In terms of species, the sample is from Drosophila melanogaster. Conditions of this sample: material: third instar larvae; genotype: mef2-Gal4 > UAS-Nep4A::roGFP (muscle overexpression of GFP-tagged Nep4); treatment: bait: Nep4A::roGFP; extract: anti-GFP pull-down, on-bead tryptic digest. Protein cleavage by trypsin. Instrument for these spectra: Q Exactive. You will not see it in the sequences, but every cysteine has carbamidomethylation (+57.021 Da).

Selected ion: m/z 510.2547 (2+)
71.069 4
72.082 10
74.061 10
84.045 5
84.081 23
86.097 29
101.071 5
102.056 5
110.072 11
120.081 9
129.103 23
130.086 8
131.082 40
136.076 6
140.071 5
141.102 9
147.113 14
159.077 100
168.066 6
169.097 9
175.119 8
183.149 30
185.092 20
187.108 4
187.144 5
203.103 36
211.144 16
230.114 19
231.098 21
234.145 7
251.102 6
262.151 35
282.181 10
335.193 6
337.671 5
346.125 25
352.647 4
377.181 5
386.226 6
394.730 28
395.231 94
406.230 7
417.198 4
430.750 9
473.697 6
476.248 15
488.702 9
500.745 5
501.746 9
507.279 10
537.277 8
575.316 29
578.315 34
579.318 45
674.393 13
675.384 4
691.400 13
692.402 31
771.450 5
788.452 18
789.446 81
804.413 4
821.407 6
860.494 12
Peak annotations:
- y1 +R, 175.119
- y2 +S, 262.151
- y3 +D, 377.181
- y4 +V, 476.248
- y5 +V, 575.316
- b2 +TE, 231.098
- b3 +D, 346.125
- y4-NH3++, 230.114
- a1, 74.061
- a2, 203.103
- p-NH3++, 501.746
- imm. V, 72.082
- imm. E-H2O, 84.045
- imm. E, 102.056
Ranked matches:
1. TEDVVVDSR 0.99
Modifications: none; Molecular formula: C41H70N12O18; Monoisotopic mass: 1018.4931 Da; Precursor error: +1.7 ppm; Explained intensity: 21%; Bond coverage: 7 of 8; Protein: Nopp140, isoform E (Nopp140, M9PFZ1); Taxon: Drosophila melanogaster; Measured neutral mass: 1018.495 Da; Residues whose order the peaks leave open: T1-E2